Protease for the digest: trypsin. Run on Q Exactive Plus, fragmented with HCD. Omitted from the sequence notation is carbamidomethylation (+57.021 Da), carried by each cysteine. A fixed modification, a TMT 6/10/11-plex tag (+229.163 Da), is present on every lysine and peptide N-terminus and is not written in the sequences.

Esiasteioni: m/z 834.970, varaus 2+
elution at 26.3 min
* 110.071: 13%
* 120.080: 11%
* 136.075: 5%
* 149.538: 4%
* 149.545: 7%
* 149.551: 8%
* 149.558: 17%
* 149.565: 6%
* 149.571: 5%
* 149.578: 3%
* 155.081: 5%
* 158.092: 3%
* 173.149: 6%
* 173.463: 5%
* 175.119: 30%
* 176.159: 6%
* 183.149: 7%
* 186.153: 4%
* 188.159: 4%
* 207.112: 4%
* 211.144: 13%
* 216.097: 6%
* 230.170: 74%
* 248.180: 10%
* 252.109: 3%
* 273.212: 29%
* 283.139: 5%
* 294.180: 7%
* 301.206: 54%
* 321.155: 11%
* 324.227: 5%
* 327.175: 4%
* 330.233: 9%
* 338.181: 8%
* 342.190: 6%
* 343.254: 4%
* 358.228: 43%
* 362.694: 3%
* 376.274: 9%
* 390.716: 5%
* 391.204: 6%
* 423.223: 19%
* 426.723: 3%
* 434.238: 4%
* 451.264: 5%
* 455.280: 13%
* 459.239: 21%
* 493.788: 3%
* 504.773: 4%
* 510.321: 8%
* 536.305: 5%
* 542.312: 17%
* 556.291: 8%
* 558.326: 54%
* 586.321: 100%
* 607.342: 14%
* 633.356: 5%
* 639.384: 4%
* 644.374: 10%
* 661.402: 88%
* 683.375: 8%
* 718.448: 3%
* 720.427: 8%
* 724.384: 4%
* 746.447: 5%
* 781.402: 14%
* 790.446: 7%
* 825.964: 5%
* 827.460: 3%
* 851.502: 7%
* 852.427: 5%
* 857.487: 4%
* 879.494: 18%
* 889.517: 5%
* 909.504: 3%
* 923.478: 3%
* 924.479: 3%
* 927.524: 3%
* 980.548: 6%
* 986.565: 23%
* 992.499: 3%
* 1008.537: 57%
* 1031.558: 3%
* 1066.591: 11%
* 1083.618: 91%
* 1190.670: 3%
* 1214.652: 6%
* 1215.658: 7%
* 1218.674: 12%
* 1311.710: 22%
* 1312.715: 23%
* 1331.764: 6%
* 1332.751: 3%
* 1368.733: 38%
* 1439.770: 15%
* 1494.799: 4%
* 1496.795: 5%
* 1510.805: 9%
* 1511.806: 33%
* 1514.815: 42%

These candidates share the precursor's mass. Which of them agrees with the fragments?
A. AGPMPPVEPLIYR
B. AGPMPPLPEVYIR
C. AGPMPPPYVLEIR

Option A: AGPMPPVEPLIYR. Number of matched b and y ions: 22 for A, 17 for B and 15 for C.

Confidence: confident
Annotated peaks:
- 586.32: b4
- 1083.62: y9
- 661.40: y5
- 230.17: tag ion
- 1008.54: b8
- 558.33: a4
- 301.21: b1
- 358.23: b2
- 1368.73: y12
- 175.12: y1
- 273.21: a1
- 986.57: y8
- 1312.72: y11 isotope
- 1311.71: y11
- 423.22: internal PPVE
- 879.49: b7
- 542.31: y9++
- 211.14: internal PL
- 455.28: b3
- 1218.67: b10
- 1066.59: y9-NH3
- 321.16: y2-NH3
- 644.37: y5-NH3
- 330.23: a2
- 338.18: y2
- 683.38: b5
- 294.18: internal PPV
- 1215.66: y10 isotope
- 851.50: a7
- 790.45: y6
- 183.15: internal PL-CO
- 1214.65: y10
- 980.55: a8
- 1331.76: b11
- 633.36: internal PPVEPL
- 536.31: internal PVEPL
- 136.08: imm Y
- 324.23: internal PLI
- 451.26: y3
- 825.96: precursor-H2O++
- 155.08: internal GP
- 889.52: y7
- 434.24: y3-NH3
- 493.79: y8++
- 158.09: y1-NH3